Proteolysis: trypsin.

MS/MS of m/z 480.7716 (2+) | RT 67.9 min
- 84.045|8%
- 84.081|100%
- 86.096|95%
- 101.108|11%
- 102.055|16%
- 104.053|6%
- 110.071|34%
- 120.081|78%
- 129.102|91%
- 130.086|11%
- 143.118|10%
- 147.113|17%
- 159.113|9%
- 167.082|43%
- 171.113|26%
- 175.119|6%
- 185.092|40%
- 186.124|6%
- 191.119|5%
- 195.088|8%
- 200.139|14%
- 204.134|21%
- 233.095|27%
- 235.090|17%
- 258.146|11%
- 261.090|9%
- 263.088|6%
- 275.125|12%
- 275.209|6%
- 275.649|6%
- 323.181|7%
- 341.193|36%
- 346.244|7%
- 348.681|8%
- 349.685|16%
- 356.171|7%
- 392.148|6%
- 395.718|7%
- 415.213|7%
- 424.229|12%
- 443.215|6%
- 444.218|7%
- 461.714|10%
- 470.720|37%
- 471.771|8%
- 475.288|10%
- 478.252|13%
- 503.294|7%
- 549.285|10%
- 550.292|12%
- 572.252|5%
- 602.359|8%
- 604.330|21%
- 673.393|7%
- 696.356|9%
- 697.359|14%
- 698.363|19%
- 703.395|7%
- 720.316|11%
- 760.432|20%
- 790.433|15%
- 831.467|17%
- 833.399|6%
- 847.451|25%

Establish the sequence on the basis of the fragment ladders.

With a charge of 2+, the precursor at m/z 480.7716 amounts to 959.529 Da as a neutral molecule.

y ions in order from the C-terminus, measured from water plus a proton (19.018):
y1 147.113: +128.095 = K
y2 275.209: +128.096 = K
y3 346.244: +71.035 = A
y4 475.288: +129.044 = E
y5 604.330: +129.042 = E
y6 703.395: +99.065 = V
y7 790.433: +87.038 = S
y8 847.451: +57.018 = G
Delta (MH+ - last y): 113.08 = L/I

Start at 1.007 (a proton) and follow the b series from the N-terminus:
b2 171.113: +170.106 = a gap that could be A + V, or G + L/I
b3 258.146: +87.033 = S

Peptide match LGSVEEAKK; calc. mass 959.529 Da. Telling L from I takes more than these masses.

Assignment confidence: 0.99
Ion assignments: 147.113 y1, 275.209 y2, 346.244 y3, 475.288 y4, 604.330 y5, 703.395 y6, 790.433 y7, 395.718 y7(2+), 847.451 y8, 424.229 y8(2+), 171.113 b2, 258.146 b3, 129.102 y1-H2O, 130.086 y1-NH3, 143.118 a2, 471.771 precursor-H2O(2+), 84.045 E-H2O immonium, 84.081 K-NH3 immonium, 86.096 L/I immonium, 101.108 K immonium, 102.055 E immonium